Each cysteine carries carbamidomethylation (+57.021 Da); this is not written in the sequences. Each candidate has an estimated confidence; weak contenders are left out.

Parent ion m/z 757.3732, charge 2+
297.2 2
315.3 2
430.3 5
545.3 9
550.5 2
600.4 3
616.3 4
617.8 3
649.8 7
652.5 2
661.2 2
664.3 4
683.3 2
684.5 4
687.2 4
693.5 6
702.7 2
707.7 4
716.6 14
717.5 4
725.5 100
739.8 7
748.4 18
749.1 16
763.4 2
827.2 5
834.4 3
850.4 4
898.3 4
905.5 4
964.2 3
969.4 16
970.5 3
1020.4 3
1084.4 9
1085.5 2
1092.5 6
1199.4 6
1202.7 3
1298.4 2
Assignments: 550.5 (y4), 664.3 (y5 +N), 827.2 (y6 +Y), 898.3 (y7 +A), 969.4 (y8 +A), 1084.4 (y9 +D), 1199.4 (y10 +D), 600.4 (y10(2+)), 1298.4 (y11 +V), 649.8 (y11(2+)), 315.3 (b3 +SKV), 430.3 (b4 +D), 545.3 (b5 +D), 616.3 (b6 +A), 687.2 (b7 +A), 850.4 (b8 +Y), 1092.5 (b10 +NK), 297.2 (b3-H2O), 1202.7 (b11-H2O), 748.4 (precursor-H2O(2+)), 970.5 (y8 iso1), 1085.5 (y9 iso1)
Peptide: SKVDDAAYNKQM(+15.99)K (confidence 99%)
Mods: oxidation on M12
Molecular formula: C63H104N18O23S
Error: +5.0 ppm
Matched intensity: 40%
Bond coverage: 9 of 12
Taxon: Lactiplantibacillus plantarum
Measured neutral mass: 1512.732 Da
Order not fixed by the main ion series: S1-K2, Q11-K13

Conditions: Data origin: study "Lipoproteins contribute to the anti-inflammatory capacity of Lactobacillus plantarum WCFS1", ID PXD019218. Sample organism: Lactiplantibacillus plantarum WCFS1. Culture supernatant proteins TCA-precipitated, SDS-PAGE, five gel slices per sample, in-gel trypsin digestion, C18 cleanup, nanoLC (EASY-nLC) on LTQ Orbitrap XL, label-free quantitation. The sample: strain: WCFS1; material: culture supernatant proteins; medium: chemically defined medium; extract: TCA precipitation, SDS-PAGE gel slices; genotype: lgt deletion mutant; fraction: gel slice 5. Enzymatic digestion was performed using trypsin. Ion dissociation was performed by CID. Expect fragment mass errors of up to 0.5 m/z.